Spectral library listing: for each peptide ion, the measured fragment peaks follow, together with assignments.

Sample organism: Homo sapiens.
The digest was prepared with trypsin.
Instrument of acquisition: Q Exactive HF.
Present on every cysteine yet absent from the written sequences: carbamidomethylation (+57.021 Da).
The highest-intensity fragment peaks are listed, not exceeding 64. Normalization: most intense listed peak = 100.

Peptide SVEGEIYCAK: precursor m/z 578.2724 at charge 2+
BEGIN PEAKS
159.113 , 100 a2+
129.103 , 60 y1-H2O+
136.076 , 51 imm. Y
147.113 , 35 y1+
120.081 , 29
130.087 , 27 y1-NH3+
187.108 , 26 b2+
110.072 , 25
541.246 , 24 y4+
159.078 , 23
969.436 , 23 y8+
247.109 , 21
840.396 , 18 y7+
175.122 , 17
265.119 , 16
173.129 , 15
378.182 , 15 y3+
226.083 , 15
654.331 , 15 y5+
244.166 , 15
362.205 , 12
735.377 , 11
493.245 , 11
244.094 , 11
216.098 , 11
606.332 , 10
545.807 , 10
355.122 , 9
187.143 , 9
634.405 , 9
782.473 , 8
1024.544 , 8
187.073 , 8
911.508 , 8
275.209 , 8
846.386 , 7
201.124 , 7 y2-NH3+
129.066 , 7
173.092 , 7
535.330 , 7
199.071 , 7
951.427 , 7 y8-H2O+
403.162 , 6
316.115 , 6 internal-EGE
141.066 , 6
292.132 , 6
248.164 , 6
718.481 , 6
471.331 , 6
181.061 , 6
215.139 , 6
781.472 , 6
275.103 , 6
190.054 , 6
568.795 , 5
218.151 , 5 y2+
185.092 , 5
847.541 , 5
133.044 , 5 imm. C(cam)
824.441 , 5
627.366 , 5
155.082 , 5
233.131 , 5
423.218 , 5
END PEAKS
Probability: 0.99